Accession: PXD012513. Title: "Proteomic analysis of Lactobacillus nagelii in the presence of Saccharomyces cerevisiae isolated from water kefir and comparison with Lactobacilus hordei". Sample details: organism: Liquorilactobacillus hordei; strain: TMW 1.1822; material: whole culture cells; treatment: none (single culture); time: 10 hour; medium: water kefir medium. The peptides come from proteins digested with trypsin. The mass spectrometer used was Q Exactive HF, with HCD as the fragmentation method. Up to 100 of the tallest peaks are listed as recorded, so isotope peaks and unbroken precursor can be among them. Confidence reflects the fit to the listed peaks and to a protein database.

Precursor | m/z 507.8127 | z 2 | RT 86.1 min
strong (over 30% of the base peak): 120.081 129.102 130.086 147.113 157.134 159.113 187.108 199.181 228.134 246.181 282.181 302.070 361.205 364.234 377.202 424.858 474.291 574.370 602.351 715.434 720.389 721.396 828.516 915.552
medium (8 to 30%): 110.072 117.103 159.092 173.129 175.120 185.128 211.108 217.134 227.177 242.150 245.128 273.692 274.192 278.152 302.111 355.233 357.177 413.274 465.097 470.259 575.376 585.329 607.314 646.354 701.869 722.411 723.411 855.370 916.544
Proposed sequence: VSLLQLDVK [secure, 99%]
Elemental formula: C46H83N11O14 | Calculated mass: 1013.6121 Da | Error: -1.2 ppm | Explained intensity: 53% | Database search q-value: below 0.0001 | Source protein: Carbon-nitrogen hydrolase (BSQ49_01845, A0A3Q8C8N7) | Position in protein: 6-14 | Protein's organism: Liquorilactobacillus hordei | Precursor neutral mass: 1013.611 Da | Order not shown by the fragments: none
Fragment ions: 129.10: y1-H2O, 130.09: y1-NH3, 147.11: y1, 159.11: a2, 187.11: b2, 199.18: int(LL-CO), 227.18: int(LL), 242.15: int(LQ), 246.18: y2, 282.18: b3-H2O, 355.23: int(LLQ), 357.18: int(QLD), 361.21: y3, 413.27: b4, 470.26: int(LQLD), 474.29: y4, 585.33: y5-NH3, 602.35: y5, 715.43: y6, 828.52: y7, 915.55: y8